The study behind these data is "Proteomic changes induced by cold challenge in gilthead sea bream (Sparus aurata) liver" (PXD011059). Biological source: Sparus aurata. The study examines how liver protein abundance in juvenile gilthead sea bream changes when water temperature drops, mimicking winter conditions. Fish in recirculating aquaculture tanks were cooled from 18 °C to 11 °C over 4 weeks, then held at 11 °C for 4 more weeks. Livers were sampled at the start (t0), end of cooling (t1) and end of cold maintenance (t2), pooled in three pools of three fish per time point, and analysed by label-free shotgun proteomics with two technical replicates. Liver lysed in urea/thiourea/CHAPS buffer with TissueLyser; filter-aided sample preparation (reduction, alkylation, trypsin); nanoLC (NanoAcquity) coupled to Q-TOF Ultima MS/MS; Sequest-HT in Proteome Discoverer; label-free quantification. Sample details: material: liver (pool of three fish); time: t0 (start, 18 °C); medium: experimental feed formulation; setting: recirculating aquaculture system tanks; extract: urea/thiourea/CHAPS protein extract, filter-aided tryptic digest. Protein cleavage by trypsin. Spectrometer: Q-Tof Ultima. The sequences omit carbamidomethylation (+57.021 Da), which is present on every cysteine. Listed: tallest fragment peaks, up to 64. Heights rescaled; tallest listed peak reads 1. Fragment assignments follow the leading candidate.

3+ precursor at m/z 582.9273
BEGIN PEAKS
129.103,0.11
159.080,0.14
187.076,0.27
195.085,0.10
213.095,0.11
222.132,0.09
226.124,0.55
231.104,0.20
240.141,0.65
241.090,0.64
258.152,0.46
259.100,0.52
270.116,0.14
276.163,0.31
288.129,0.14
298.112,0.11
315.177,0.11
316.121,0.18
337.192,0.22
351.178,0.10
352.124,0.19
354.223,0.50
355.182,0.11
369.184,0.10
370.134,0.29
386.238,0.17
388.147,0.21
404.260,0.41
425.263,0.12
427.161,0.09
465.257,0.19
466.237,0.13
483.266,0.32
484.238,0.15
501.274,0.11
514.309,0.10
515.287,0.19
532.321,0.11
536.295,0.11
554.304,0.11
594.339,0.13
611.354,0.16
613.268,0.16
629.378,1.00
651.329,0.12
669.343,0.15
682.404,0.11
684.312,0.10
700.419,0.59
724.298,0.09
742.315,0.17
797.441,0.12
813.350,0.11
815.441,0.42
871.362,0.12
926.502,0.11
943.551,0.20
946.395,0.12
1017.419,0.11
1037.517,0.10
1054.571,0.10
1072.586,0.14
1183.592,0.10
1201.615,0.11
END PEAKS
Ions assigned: {"276.163": "y2 +EK", "404.260": "y3 +K", "532.321": "y4 +Q", "629.378": "y5 +P", "700.419": "y6 +A", "815.441": "y7 +D", "943.551": "y8 +K", "1072.586": "y9 +E", "1201.615": "y10 +E", "159.080": "b2 +TG", "288.129": "b3 +E", "129.103": "y1-H2O", "258.152": "y2-H2O", "386.238": "y3-H2O", "514.309": "y4-H2O", "515.287": "y4-NH3", "611.354": "y5-H2O", "682.404": "y6-H2O", "797.441": "y7-H2O", "926.502": "y8-NH3", "1054.571": "y9-H2O", "1183.592": "y10-H2O", "270.116": "b3-H2O", "187.076": "internal GE", "226.124": "internal PQ", "231.104": "internal EE-CO", "241.090": "internal EE-H2O", "259.100": "internal EE", "298.112": "internal GEE-H2O", "315.177": "internal KDA", "316.121": "internal GEE", "354.223": "internal PQK", "370.134": "internal EEE-H2O", "388.147": "internal EEE", "425.263": "internal APQK", "483.266": "internal PQKE"}
Peptide: TGEEEEEKDAPQKEK
Chance of being right: 99%
Calculated mass: 1745.7956 Da
Matched intensity: 70%
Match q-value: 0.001
Species: Sparus aurata
Neutral mass: 1745.760 Da
Stretches of unproven order: T1-G2, E14-K15